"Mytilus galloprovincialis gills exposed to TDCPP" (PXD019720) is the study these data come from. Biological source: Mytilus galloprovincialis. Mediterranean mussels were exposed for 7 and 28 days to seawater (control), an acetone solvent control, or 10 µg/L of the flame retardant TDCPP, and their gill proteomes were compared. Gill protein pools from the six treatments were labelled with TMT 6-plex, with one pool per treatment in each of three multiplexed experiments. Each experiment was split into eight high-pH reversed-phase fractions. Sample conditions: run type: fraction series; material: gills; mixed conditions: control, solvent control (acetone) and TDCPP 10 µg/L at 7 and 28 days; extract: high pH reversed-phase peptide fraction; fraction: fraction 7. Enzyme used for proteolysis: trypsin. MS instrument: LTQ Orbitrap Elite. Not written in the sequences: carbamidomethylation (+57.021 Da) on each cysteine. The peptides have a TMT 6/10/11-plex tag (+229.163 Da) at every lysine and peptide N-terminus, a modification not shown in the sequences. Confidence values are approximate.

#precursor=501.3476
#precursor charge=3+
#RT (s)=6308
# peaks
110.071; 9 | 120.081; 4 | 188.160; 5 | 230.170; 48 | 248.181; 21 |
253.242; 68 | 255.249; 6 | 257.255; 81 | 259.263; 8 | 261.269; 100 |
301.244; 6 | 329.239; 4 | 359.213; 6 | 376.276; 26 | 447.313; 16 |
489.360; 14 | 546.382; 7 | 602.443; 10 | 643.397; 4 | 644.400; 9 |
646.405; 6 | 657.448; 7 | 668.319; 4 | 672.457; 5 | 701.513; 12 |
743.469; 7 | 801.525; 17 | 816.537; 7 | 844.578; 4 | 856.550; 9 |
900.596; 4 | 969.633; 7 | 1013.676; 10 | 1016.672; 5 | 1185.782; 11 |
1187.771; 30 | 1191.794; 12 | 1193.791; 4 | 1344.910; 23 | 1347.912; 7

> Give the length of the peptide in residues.
Residue count: 7.

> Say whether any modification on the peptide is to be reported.
Nope.

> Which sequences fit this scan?
VKDVLIK (confidence 0.98)

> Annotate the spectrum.
whole tag (230.170); a_1 (301.244); b_1 (329.239); y_1 (376.276); y_2 (489.360); y_3 (602.443); y_4 (701.513); b_3 (801.525); y_5 (816.537); b_4 (900.596); b_5 (1013.676)